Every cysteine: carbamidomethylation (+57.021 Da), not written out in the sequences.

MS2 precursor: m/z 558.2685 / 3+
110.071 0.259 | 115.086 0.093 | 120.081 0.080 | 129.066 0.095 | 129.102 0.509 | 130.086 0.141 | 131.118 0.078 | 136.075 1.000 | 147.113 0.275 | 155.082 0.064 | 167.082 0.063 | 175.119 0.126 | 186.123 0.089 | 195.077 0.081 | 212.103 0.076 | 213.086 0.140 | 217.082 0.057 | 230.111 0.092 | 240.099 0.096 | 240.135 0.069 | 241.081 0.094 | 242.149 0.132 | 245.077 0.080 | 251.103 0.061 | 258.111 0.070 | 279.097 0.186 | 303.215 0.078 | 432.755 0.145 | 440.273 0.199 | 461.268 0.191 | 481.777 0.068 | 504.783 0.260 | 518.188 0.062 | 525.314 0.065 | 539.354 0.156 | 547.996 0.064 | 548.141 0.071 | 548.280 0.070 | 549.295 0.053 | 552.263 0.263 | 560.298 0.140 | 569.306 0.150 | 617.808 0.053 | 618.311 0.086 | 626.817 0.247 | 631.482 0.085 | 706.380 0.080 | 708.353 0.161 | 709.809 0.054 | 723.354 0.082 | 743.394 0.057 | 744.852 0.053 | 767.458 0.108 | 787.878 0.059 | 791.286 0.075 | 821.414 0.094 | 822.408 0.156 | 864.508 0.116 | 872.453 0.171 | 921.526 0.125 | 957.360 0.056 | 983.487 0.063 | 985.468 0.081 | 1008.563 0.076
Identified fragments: {"y1 +K": 147.11, "y2 +R": 303.22, "y3 +H": 440.27, "y6 +S(fo)IV": 767.46, "y7 +P": 864.51, "y7(2+)": 432.76, "y8 +G": 921.53, "y8(2+)": 461.27, "y9 +S": 1008.56, "y9(2+)": 504.78, "y10(2+) +E": 569.31, "y11(2+) +D": 626.82, "y12(2+) +Y": 708.35, "b2 +QE": 258.11, "y1-H2O": 129.10, "y1-NH3": 130.09, "y10-H2O(2+)": 560.30, "y11-H2O(2+)": 617.81, "y11-NH3(2+)": 618.31, "b2-H2O": 240.10, "b2-NH3": 241.08, "b4-H2O": 518.19, "b7-H2O": 791.29, "a2": 230.11, "precursor-H2O(3+)": 552.26, "internal GP": 155.08, "internal PS(fo)-H2O": 195.08, "internal PS(fo)": 213.09, "internal ES": 217.08, "internal DE": 245.08, "internal YD-CO": 251.10, "internal YD": 279.10, "imm. H": 110.07, "imm. Y": 136.08}
Rank 1: QEYDESGPS(fo)IVHRK
Confidence: highly likely
Lower-ranked matches: none found
PTMs: formylation on S9; Chemical formula: C71H109N21O26; Error: -1.0 ppm; Cleavages seen: 10 of 13; Observed mass: 1671.784 Da; Order taken from the database: Q1-E2, S9-V11

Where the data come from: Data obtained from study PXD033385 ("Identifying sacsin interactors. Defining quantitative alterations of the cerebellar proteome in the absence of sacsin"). Species in the dataset: Homo sapiens and Mus musculus. Sample details: strain: C57BL/6; material: cerebellum; genotype: wild type; extract: whole tissue lysate (8 M urea); method: Orbitrap Exploris 480. The protease here was trypsin. Which fragmentation method? HCD.